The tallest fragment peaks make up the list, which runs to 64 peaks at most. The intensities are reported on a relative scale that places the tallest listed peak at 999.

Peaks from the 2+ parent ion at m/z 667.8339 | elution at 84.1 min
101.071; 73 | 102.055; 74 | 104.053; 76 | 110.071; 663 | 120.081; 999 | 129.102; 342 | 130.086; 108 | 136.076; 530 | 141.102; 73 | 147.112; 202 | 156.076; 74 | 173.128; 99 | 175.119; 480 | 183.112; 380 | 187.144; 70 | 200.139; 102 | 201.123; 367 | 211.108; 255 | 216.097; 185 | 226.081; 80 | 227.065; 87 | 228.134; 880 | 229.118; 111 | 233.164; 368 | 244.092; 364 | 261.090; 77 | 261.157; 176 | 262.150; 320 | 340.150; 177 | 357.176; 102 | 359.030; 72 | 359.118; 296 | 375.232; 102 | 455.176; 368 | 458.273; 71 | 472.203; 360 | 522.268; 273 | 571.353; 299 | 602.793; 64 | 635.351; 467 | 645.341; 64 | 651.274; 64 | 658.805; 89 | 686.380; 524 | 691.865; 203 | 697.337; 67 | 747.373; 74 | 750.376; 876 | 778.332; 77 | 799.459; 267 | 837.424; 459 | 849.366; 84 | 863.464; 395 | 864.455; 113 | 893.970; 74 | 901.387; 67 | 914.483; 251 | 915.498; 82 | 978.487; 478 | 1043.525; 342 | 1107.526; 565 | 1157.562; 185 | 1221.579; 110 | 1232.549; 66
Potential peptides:
  INEDIDLM(ox)ISR - 0.99
PTMs: oxidation on M8
Calculated mass: 1333.6548 Da
Error: -1.1 ppm
Bond coverage: 10 of 10
From protein: Myocyte-specific enhancer factor 2C (MEF2C, Q06413)
Residues: 120-130
Protein's organism: Homo sapiens
Measured neutral mass: 1333.653 Da
Labelled peaks: 102.055 [imm E], 104.053 [imm M], 173.128 [IS-CO internal], 175.119 [y1], 183.112 [IS-H2O internal], 200.139 [a2], 201.123 [IS internal], 211.108 [b2-NH3], 216.097 [NE-CO internal], 226.081 [NE-H2O internal], 228.134 [b2], 229.118 [DI internal], 244.092 [NE internal], 262.150 [y2], 340.150 [b3-NH3], 357.176 [b3], 359.118 [NED internal], 375.232 [y3], 455.176 [b4-NH3], 458.273 [y4-CH4SO], 472.203 [b4], 522.268 [y4], 571.353 [y5-CH4SO], 635.351 [y5], 686.380 [y6-CH4SO], 750.376 [y6], 799.459 [y7-CH4SO], 863.464 [y7], 978.487 [y8], 1043.525 [y9-CH4SO], 1107.526 [y9], 1221.579 [y10]

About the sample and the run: Organism: Homo sapiens. Sample conditions: strain: K562; treatment: none (nuclear proteome); extract: nuclear extract, FASP digest; method: label-free, SAX fractionation; fraction: SAX pH 5. Proteins were proteolysed with trypsin. Precursor fragmentation: HCD.